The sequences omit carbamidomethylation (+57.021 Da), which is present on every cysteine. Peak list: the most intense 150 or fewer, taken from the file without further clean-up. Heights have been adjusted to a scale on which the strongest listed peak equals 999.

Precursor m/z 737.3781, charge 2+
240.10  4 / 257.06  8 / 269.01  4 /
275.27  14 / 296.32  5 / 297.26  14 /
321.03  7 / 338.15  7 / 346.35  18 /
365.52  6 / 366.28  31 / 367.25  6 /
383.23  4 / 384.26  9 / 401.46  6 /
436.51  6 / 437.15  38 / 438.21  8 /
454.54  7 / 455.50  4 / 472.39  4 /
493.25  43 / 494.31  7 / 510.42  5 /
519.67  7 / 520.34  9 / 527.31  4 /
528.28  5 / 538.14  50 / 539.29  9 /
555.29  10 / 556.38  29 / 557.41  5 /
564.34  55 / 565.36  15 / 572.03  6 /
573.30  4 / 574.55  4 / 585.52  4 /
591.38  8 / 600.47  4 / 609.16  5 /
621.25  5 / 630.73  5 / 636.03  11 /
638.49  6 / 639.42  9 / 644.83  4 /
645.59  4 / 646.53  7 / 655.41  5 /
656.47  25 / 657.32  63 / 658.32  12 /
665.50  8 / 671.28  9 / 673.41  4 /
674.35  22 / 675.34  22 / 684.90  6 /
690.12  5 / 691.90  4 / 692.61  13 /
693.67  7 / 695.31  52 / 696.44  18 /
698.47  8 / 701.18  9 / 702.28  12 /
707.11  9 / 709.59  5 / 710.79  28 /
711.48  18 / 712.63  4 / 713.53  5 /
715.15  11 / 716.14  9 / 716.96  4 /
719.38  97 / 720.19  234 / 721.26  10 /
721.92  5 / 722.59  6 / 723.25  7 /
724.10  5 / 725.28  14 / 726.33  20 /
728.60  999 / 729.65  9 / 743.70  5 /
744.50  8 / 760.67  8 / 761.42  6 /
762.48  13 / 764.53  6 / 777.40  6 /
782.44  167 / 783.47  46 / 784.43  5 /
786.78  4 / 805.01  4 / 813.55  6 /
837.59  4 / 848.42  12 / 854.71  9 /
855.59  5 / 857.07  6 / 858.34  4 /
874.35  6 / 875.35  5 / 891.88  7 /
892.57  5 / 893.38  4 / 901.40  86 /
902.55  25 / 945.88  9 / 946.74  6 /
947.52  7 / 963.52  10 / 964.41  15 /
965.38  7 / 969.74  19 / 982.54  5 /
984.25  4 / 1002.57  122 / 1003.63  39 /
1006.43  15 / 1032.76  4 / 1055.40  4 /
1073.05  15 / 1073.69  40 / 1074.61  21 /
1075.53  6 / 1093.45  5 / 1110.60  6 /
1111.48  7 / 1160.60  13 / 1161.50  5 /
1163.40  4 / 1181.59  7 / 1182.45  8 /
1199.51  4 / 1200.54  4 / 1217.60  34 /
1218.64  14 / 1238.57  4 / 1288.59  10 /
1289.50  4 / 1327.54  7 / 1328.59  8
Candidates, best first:
1. QGAGSATLSMAFAGAK(+6) (80%)
Observed mass: 1472.742 Da
Peak annotations: 556.38: b(7)-NH3+ | 557.41: b(7)-NH3+ iso1 | 728.60: precursor-H2O++ | 901.40: y(9)+ | 902.55: y(9)+ iso1 | 1002.57: y(10)+ | 1003.63: y(10)+ iso1 | 1073.69: y(11)+ | 1074.61: y(11)+ iso1 | 1217.60: y(13)+ | 1218.64: y(13)+ iso1

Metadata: Organism(s): Saccharomyces cerevisiae. Conditions of this sample: run type: fraction series; material: mother cells; time: one synchronized cell cycle from virgin G1 cells; fraction: 22. Digestion protease: trypsin. Instrument: LTQ Orbitrap. Fragments were measured at unit resolution, so match them within 0.5 m/z.